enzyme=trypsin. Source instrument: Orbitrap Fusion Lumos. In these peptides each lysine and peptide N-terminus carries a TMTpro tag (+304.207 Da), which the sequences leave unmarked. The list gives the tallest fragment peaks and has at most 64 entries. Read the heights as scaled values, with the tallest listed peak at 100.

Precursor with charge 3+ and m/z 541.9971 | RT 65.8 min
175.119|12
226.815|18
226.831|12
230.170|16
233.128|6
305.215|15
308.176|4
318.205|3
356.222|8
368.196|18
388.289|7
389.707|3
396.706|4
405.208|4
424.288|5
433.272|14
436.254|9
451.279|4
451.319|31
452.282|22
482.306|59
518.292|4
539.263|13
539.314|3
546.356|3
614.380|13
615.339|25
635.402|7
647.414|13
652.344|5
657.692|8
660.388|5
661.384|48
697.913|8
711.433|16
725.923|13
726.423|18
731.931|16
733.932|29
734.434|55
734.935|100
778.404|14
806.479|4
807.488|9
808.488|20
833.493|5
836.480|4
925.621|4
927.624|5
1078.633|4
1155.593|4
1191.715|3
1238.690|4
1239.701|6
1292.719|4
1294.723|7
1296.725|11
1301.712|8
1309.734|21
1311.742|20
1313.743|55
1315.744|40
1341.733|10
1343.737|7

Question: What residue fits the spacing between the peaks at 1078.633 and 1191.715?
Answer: Taking the difference yields 113.082, in agreement with leucine or isoleucine (L/I), residue mass 113.084.

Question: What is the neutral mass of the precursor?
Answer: 1622.969 Da, which is the difference m/z − 1.00728 multiplied by 3.

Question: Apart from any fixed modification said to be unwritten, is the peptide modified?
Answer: None to report.

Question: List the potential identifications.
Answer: QLDLWGKR (probable)

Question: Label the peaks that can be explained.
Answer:
ion	m/z
y1	175.119
y5^2	482.306
y6	1078.633
y7	1191.715
b1	433.272
b2	546.356
b3	661.384
y3-NH3	647.414
y4-NH3	833.493
intact tag	305.215

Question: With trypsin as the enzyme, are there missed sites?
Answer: 1 missed, following K7.

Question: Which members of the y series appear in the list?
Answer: y1, y5, y6 and y7.

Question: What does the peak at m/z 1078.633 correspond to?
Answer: m/z 1078.633 is due to y6, that is, the last 6 residues (DLWGKR), charge 1+.

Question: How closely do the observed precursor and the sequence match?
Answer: The error is -3.6 ppm, given a calculated m/z of 541.9991.